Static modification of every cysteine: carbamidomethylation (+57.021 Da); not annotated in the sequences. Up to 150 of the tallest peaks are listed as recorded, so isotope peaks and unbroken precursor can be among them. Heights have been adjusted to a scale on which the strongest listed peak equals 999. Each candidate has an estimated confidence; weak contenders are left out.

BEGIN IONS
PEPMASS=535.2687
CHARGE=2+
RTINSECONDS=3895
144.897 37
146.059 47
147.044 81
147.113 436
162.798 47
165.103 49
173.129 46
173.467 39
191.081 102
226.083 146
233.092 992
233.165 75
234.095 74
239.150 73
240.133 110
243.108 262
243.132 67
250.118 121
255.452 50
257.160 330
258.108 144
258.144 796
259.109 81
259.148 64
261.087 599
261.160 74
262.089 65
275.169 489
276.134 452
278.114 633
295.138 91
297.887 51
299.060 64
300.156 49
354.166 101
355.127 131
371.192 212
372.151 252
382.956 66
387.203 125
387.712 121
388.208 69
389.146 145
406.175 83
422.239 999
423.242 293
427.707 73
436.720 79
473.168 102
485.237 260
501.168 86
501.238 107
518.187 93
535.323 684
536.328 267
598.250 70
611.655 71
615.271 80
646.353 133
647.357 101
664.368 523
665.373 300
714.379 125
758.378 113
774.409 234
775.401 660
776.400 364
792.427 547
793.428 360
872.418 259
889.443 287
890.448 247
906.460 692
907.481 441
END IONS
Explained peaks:
y1+ +K	147.113
y2+ +Q	275.169
y3+ +F	422.239
y5+ +EL	664.368
y6+ +Q	792.427
y7+ +N	906.460
b2+ +YN	278.114
b3+ +Q	406.175
y2-H2O+	257.160
y2-NH3+	258.144
y5-H2O+	646.353
y6-H2O+	774.409
y6-NH3+	775.401
y6-H2O++	387.712
y7-NH3+	889.443
b2-NH3+	261.087
b3-NH3+	389.146
b4-NH3+	518.187
a2+	250.118
int. LF-CO	233.165
int. NQ	243.108
int. EL	243.132
int. QE	258.108
int. LF	261.160
int. FQ	276.134
int. QEL	371.192
int. NQE	372.151
int. NQEL	485.237
y2-NH3+ isotope	259.148
b2-NH3+ isotope	262.089
y3+ isotope	423.242
y5-H2O+ isotope	647.357
y5+ isotope	665.373
y6-NH3+ isotope	776.400
y6+ isotope	793.428
y7-NH3+ isotope	890.448
Likeliest peptide: YNQELFQK
ID confidence: near certain
Lower-ranked matches: none
PTMs: none
Precursor error: -1.1 ppm
Share of listed intensity explained: 69%
Bond coverage: 6 of 7
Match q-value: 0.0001
Source protein: PLD phosphodiesterase domain-containing protein (B9G79_12495, A0A1Z3NA63)

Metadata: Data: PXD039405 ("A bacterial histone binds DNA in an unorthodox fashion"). Protease: trypsin. Fragmentation by HCD.